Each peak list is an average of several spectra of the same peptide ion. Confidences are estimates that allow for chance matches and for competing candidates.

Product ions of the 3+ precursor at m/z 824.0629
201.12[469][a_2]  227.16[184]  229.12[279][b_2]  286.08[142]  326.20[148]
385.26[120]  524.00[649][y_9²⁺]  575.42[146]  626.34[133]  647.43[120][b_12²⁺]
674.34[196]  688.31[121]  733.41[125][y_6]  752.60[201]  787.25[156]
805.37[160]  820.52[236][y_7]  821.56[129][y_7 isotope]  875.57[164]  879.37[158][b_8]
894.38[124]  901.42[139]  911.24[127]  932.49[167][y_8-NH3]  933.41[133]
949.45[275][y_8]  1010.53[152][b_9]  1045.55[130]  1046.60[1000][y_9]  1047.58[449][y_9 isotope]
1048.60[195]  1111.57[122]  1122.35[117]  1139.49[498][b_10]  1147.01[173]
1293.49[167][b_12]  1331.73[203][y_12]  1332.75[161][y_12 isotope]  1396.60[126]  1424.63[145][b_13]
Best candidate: N(deam)IVDGNHQMEPGMPESFNVLLK
Chance of being right: 0.90
Also possible: none
Molecular formula: C107H168N28O35S2
Species: Escherichia coli
Residues whose order the peaks leave open: N1-I2, V3-Q8, P11-G12, F17-K22

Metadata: The sample is from Escherichia coli. Note that fragmentation was by HCD. MS2 resolution: low (0.5 m/z tolerance).